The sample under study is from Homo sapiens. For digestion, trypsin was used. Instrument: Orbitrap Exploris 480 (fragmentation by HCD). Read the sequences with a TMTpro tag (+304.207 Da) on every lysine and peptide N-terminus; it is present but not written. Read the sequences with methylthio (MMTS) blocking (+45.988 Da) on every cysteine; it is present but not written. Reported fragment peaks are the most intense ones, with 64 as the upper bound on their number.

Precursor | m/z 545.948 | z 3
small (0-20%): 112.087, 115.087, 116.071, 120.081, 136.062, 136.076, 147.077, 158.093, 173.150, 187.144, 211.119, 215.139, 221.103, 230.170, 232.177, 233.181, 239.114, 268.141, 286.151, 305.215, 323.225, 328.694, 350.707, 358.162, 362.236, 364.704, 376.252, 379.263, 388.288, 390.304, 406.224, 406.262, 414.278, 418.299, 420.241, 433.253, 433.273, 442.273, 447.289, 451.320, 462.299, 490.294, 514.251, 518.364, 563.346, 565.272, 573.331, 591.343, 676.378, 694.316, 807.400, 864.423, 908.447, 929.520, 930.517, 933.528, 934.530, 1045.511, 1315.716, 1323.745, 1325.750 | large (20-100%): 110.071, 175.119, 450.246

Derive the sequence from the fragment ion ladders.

For precursor m/z 545.948 and charge 3+: neutral mass 1634.822 Da.

The y series goes from the C-terminus, and its starting value is water plus a proton (19.018):
y1 175.119: +156.101 = R
y3 450.246: +275.127 = a mass that would fit F + Q
y4 565.272: +115.026 = D
y5 694.316: +129.044 = E
y6 807.400: +113.084 = L/I
y7 908.447: +101.047 = T
y8 1045.511: +137.064 = H
Gap between the last y ion and the whole peptide (MH+): 590.32 = an unresolved gap

b ladder from the N-terminus, baseline proton = 1.007:
b1 362.236: +361.229 = G with the terminal +304.21
b2 490.294: +128.058 = Q
b3 591.343: +101.049 = T

That gives GQTHTLED<gap 275.127>R; these steps do not settle the rest. L stands for leucine or isoleucine, which have the same mass.

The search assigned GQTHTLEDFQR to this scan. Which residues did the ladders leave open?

- FQ: calculated 275.127, observed 275.127
Calculated mass 1634.834 Da; observed 1634.822 Da.

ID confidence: 0.99
Ion assignments: 175.12 (y1), 450.25 (y3), 565.27 (y4), 694.32 (y5), 807.40 (y6), 908.45 (y7), 1045.51 (y8), 362.24 (b1), 490.29 (b2), 591.34 (b3), 364.70 (b4 2+), 158.09 (y1-NH3), 286.15 (y2-NH3), 514.25 (y8-H2O 2+), 573.33 (b3-H2O), 406.22 (b5-H2O 2+), 462.30 (a2), 563.35 (a3), 187.14 (internal-TL-CO), 211.12 (internal-TH-CO), 215.14 (internal-TL), 221.10 (internal-TH-H2O), 239.11 (internal-TH), 358.16 (internal-LED), 110.07 (H immonium), 112.09 (R-NH3 immonium), 120.08 (F immonium), 305.22 (cleaved tag)